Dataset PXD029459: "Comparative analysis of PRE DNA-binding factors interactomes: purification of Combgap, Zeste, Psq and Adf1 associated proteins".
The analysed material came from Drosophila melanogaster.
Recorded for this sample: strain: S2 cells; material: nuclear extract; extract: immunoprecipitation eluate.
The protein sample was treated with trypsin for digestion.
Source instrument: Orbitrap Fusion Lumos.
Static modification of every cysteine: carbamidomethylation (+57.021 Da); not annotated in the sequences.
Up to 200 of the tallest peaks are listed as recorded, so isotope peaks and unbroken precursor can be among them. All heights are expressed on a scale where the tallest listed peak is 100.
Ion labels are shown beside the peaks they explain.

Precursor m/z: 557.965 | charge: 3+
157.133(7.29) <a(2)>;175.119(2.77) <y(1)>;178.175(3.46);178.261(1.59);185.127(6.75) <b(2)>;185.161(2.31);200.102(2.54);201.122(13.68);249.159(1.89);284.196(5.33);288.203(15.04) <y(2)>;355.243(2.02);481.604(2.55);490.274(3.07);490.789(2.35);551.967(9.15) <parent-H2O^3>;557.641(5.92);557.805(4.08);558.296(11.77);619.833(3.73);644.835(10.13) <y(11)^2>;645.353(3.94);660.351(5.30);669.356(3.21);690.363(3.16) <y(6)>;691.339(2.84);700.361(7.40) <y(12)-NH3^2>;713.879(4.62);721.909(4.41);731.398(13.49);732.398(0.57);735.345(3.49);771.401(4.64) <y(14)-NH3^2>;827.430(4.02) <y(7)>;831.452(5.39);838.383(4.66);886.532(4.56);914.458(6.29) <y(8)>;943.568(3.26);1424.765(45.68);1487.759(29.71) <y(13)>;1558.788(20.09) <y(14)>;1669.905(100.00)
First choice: LAAQFNLSHTVSDIR (confident)
Formula: C73H118N22O23; Calculated monoisotopic mass: 1670.8740 Da; Explained intensity: 32%; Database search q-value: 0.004; Species: Drosophila melanogaster